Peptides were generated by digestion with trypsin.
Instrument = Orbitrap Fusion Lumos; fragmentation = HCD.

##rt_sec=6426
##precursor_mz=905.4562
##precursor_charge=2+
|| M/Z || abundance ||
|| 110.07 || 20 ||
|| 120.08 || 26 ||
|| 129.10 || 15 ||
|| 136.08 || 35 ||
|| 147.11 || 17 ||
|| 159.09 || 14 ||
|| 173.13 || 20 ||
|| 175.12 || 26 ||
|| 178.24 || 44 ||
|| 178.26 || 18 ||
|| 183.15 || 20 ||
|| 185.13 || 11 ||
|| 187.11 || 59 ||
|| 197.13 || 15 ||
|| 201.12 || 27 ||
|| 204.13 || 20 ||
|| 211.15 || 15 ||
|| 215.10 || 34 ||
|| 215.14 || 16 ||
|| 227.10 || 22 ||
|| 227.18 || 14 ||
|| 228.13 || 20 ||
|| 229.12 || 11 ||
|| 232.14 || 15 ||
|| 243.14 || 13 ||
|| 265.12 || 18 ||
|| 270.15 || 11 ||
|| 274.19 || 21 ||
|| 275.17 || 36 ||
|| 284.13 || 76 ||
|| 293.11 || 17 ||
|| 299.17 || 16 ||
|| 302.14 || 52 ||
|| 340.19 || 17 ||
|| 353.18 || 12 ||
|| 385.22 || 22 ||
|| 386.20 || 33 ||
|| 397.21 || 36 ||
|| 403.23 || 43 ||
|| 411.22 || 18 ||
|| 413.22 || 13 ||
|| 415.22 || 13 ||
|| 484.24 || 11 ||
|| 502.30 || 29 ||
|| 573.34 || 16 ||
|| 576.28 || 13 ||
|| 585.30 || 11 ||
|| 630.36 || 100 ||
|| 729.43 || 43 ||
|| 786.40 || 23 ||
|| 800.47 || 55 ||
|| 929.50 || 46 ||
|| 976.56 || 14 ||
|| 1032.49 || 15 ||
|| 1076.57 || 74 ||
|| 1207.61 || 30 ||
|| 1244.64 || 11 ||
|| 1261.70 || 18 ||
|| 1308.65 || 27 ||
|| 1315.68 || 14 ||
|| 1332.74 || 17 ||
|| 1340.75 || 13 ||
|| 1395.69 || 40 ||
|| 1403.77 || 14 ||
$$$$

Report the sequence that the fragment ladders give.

The precursor at m/z 905.4562, charge 2+, has a neutral mass of 1808.898 Da.

Starting from water plus a proton (19.018), the y series reads from the C-terminus:
y1 147.11: +128.09 = K
y2 204.13: +57.02 = G
y3 275.17: +71.04 = A
y4 403.23: +128.06 = Q
y5 502.30: +99.07 = V
y6 573.34: +71.04 = A
y7 630.36: +57.02 = G
y8 729.43: +99.07 = V
y9 800.47: +71.04 = A
y10 929.50: +129.03 = E
y11 1076.57: +147.07 = F
y12 1207.61: +131.04 = M
y13 1308.65: +101.04 = T
y14 1395.69: +87.04 = S
Going from the last y ion to the whole peptide (MH+): 414.22 = a stretch that the mass alone does not identify

b series | from N-terminus | start H+ (1.007):
b2 215.10: +214.09 = possibly D + V (order not shown)
b3 302.14: +87.04 = S
b4 415.22: +113.08 = L/I

These steps get as far as <214.09>SLSTMFEAVGAVQAGK, leaving the gaps open. L is written for L/I.

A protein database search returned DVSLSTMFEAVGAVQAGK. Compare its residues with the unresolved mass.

DV weighs 214.095, for the gap of 214.09.
Total: 1808.898 Da calculated, 1808.898 Da from the precursor.

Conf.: very strong
Marked peaks: 120.08 [Imm-F], 129.10 [y1-H2O], 147.11 [y1], 173.13 [internal-SL-CO], 187.11 [a2], 201.12 [internal-SL], 204.13 [y2], 215.10 [b2], 228.13 [internal-VQ], 275.17 [y3], 284.13 [b3-H2O], 299.17 [internal-AVQ], 302.14 [b3], 385.22 [y4-H2O], 386.20 [y4-NH3], 397.21 [b4-H2O], 403.23 [y4], 415.22 [b4], 484.24 [b5-H2O], 502.30 [y5], 573.34 [y6], 630.36 [y7], 729.43 [y8], 800.47 [y9], 929.50 [y10], 1076.57 [y11], 1207.61 [y12], 1308.65 [y13], 1395.69 [y14]